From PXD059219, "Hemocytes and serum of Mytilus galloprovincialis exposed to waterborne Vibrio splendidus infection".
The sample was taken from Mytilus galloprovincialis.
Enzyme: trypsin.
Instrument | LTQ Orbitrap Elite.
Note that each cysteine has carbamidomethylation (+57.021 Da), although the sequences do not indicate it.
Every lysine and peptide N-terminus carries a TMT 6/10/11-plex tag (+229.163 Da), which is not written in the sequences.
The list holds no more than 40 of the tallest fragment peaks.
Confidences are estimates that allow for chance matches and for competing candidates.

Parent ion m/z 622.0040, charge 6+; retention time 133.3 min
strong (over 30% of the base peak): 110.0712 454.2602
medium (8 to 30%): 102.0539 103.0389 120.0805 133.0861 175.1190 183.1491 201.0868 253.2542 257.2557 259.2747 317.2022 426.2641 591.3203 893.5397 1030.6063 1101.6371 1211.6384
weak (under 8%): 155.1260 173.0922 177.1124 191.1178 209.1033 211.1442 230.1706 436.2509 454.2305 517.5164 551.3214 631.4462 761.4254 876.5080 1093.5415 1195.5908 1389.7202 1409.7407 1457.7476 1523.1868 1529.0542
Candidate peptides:
- SHHVAFSAELTHPIENIAAEEIAHFDKVR, probability 0.90
Modifications: only the fixed ones | Monoisotopic mass: 3725.9684 Da | Cleavages seen: 10 of 28 | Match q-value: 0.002 | Measured neutral mass: 3725.980 Da | Stretches of unproven order: V4-A5, F6-T11, H12-I22, F25-D26, K27-V28
Peak assignments: 175.1190 (y1 +R), 631.4462 (y3 +KV), 893.5397 (y5 +FD), 1030.6063 (y6 +H), 1101.6371 (y7 +A), 551.3214 (y7 2+), 317.2022 (b1 +S), 454.2602 (b2 +H), 591.3203 (b3 +H), 761.4254 (b5 +VA), 1409.7407 (b11), 876.5080 (y5-NH3), 436.2509 (b2-H2O), 426.2641 (a2), 173.0922 (internal-AE-CO), 183.1491 (internal-PI-CO), 201.0868 (internal-AE), 209.1033 (internal-AH), 211.1442 (internal-PI), 454.2305 (internal-PIEN), 102.0539 (E immonium), 110.0712 (H immonium), 120.0805 (F immonium), 230.1706 (whole tag)